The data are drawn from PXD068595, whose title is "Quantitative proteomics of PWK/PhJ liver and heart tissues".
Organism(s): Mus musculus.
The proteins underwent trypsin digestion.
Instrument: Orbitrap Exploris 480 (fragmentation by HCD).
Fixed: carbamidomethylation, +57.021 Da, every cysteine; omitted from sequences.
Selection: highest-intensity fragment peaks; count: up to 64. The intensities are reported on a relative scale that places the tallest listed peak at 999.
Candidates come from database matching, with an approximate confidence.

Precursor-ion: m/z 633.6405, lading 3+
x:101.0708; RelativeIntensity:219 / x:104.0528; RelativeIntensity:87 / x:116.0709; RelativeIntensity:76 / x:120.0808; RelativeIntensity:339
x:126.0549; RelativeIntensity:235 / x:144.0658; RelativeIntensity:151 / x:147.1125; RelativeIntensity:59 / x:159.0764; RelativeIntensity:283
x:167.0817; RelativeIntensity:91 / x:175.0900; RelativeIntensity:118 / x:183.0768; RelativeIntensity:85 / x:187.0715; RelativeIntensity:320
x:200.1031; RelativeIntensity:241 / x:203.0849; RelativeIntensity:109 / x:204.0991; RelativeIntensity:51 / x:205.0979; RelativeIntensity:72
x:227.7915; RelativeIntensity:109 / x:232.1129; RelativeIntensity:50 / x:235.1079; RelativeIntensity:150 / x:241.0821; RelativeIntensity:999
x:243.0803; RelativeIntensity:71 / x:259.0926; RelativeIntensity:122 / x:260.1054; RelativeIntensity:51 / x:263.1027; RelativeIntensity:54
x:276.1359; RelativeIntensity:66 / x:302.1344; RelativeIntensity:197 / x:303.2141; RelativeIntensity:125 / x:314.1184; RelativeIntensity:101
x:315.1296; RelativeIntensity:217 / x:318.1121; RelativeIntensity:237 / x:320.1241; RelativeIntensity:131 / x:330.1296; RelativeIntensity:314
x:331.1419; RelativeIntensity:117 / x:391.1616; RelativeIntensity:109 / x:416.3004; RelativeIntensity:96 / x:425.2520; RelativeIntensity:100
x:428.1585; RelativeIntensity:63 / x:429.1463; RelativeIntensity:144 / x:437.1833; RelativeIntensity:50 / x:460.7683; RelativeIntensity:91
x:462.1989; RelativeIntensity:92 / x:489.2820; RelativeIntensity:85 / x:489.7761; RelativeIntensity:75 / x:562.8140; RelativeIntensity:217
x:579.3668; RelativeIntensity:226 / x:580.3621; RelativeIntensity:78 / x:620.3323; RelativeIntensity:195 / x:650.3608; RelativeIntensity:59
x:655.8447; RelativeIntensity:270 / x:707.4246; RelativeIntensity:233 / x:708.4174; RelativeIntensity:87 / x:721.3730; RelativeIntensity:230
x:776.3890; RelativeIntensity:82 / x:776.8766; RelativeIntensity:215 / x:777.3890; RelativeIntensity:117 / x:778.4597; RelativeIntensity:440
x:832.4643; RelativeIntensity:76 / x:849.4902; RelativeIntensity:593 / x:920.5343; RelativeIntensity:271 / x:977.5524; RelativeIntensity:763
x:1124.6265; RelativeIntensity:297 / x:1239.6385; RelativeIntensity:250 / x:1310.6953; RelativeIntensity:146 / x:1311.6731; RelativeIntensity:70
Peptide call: (ac)-TDAQMADFGAAAQYLRK
ID confidence: near certain, 99%
Error: +0.2 ppm | Intensity explained: 86% | Bond coverage: 16 of 16 | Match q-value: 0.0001 | From protein: Myosin-6 (Myh6, Q02566) | Protein's organism: Mus musculus | Order not fixed by the main ion series: none
Labelled peaks:
imm Q: 101.0708
imm M: 104.0528
a1: 116.0709
imm F: 120.0808
b1: 144.0658
y1: 147.1125
int DA-28: 159.0764
int MA-28: 175.0900
int DA: 187.0715
int AQ: 200.1031
int MA: 203.0849
int FG: 205.0979
int QM-28: 232.1129
int DF-28: 235.1079
b2-18: 241.0821
b2: 259.0926
int QM: 260.1054
int DF: 263.1027
int FGA: 276.1359
a3: 302.1344
y2: 303.2141
int DAQ: 315.1296
int MAD: 318.1121
int DFG: 320.1241
b3: 330.1296
int AQM: 331.1419
int ADFG: 391.1616
y3: 416.3004
y7^2+: 425.2520
y8^2+: 460.7683
y9^2+: 489.2820
y10^2+: 562.8140
y4: 579.3668
y11^2+: 620.3323
y12^2+: 655.8447
y5: 707.4246
y13^2+: 721.3730
y14-18^2+: 776.3890
y14-17^2+: 776.8766
y6: 778.4597
y7-17: 832.4643
y7: 849.4902
y8: 920.5343
y9: 977.5524
y10: 1124.6265
y11: 1239.6385
y12: 1310.6953